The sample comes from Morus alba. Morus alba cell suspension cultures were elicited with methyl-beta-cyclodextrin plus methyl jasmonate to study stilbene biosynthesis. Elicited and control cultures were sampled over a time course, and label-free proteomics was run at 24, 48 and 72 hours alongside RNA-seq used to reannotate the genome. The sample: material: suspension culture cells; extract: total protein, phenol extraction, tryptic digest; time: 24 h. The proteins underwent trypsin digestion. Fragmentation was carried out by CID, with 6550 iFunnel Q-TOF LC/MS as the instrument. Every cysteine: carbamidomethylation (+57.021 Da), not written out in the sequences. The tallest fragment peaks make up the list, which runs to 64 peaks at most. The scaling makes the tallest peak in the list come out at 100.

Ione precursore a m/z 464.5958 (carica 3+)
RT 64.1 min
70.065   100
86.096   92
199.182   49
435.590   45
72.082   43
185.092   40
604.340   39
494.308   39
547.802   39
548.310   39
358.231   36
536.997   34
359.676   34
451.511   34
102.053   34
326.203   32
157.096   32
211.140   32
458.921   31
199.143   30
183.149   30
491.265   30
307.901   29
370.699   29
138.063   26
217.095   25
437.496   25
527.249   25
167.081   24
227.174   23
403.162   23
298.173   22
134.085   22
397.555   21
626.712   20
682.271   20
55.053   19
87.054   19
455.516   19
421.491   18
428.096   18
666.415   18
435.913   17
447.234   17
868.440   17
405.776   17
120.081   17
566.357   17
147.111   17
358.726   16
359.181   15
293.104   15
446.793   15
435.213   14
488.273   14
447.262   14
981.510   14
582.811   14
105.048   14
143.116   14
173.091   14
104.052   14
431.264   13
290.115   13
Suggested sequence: SPLLLQ[Deamidated]MNPIHK - 60%; SPLLLQMN[Deamidated]PIHK - 35%
The fragments leave the site open.
Explained peaks, taking the likeliest candidate:
imm. P 70.065
imm. L/I 86.096
imm. N 87.054
imm. M 104.052
y1 147.111
a2 157.096
b2-H2O 167.081
b2 185.092
b3 298.173
precursor-NH3³⁺ 458.921
y8²⁺ 491.265
y4 494.308
y9²⁺ 547.802
y10²⁺ 604.340
y7 868.440
y8 981.510